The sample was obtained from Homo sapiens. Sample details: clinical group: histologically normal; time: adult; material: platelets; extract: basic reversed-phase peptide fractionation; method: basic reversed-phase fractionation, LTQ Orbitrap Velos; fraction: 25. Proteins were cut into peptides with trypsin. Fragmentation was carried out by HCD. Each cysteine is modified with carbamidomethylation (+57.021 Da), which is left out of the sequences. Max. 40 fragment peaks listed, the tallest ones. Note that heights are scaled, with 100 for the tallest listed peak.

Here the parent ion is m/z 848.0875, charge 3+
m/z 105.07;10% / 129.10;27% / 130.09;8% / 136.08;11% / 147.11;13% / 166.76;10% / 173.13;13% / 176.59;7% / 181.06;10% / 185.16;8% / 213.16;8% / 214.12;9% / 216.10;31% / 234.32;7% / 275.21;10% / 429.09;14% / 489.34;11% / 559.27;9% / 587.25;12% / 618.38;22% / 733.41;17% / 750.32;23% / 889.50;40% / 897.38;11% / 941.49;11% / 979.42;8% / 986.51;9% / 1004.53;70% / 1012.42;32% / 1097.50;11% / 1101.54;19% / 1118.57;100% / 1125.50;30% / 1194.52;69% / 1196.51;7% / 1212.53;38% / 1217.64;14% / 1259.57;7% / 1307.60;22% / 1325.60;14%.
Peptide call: SQYAHYFDLSLVNN[Deamidated]GVDETLKK
ID confidence: near certain, 98%
Other contenders: n/a
Modifications: deamidation on N14; Elemental formula: C114H172N28O38; Theoretical neutral mass: 2541.2387 Da; Bond coverage: 16 of 21; Order taken from the database: S1-Q2, Y3-H5, G15-V16, T19-L20
Explained peaks:
m/z 105.07;10% [n/a] / 129.10;27% [y1-H2O] / 130.09;8% [y1-NH3] / 136.08;11% [imm Y] / 147.11;13% [y1] / 166.76;10% [n/a] / 173.13;13% [n/a] / 176.59;7% [n/a] / 181.06;10% [n/a] / 185.16;8% [internal LV-CO] / 213.16;8% [internal LV] / 214.12;9% [internal VN] / 216.10;31% [b2] / 234.32;7% [n/a] / 275.21;10% [y2] / 429.09;14% [n/a] / 489.34;11% [y4] / 559.27;9% [a5] / 587.25;12% [b5] / 618.38;22% [y5] / 733.41;17% [y6] / 750.32;23% [b6] / 889.50;40% [y8] / 897.38;11% [b7] / 941.49;11% [n/a] / 979.42;8% [n/a] / 986.51;9% [y9-H2O] / 1004.53;70% [y9] / 1012.42;32% [b8] / 1097.50;11% [a9] / 1101.54;19% [y10-NH3] / 1118.57;100% [y10] / 1125.50;30% [b9] / 1194.52;69% [b10-H2O] / 1196.51;7% [n/a] / 1212.53;38% [b10] / 1217.64;14% [y11] / 1259.57;7% [n/a] / 1307.60;22% [b11-H2O] / 1325.60;14% [n/a].